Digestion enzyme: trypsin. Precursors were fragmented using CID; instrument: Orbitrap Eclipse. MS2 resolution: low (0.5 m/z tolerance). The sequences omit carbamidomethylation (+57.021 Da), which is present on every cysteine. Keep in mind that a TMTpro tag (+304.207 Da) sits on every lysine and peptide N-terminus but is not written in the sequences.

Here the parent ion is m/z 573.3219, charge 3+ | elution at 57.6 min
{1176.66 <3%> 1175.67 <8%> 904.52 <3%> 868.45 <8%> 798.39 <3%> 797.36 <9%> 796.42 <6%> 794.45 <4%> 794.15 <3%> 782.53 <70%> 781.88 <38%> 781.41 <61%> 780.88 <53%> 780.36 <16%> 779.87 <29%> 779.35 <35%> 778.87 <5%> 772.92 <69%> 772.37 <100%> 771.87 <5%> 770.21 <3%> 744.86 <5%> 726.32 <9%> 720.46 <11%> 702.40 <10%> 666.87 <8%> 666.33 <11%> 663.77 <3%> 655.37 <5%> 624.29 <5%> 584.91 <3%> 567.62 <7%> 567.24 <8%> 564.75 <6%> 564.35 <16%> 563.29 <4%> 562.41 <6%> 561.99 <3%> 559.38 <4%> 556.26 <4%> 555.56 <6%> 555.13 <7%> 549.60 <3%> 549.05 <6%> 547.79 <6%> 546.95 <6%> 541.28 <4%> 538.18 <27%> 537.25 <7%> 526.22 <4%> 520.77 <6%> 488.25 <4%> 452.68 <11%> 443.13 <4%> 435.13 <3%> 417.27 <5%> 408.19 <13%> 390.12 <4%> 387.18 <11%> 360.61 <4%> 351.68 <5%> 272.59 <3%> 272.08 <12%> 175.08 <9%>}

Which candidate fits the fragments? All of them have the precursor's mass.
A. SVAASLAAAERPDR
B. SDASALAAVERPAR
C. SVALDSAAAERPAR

Option A. Tally of matched b and y ions: 12 for A, 5 for B and 5 for C.

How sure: 99%
Peak labels:
175.08 → y1
272.08 → y2-H2O or y4^2
387.18 → y3
408.19 → y7^2
452.68 → b7^2
488.25 → b8^2
562.41 → b3
663.77 → y13^2
666.33 → b11^2
702.40 → b5-H2O
720.46 → b5
726.32 → y6-NH3
772.37 → b13^2
797.36 → y7-NH3
798.39 → y7-NH3 iso1
904.52 → b7
1175.67 → b10
1176.66 → b10 iso1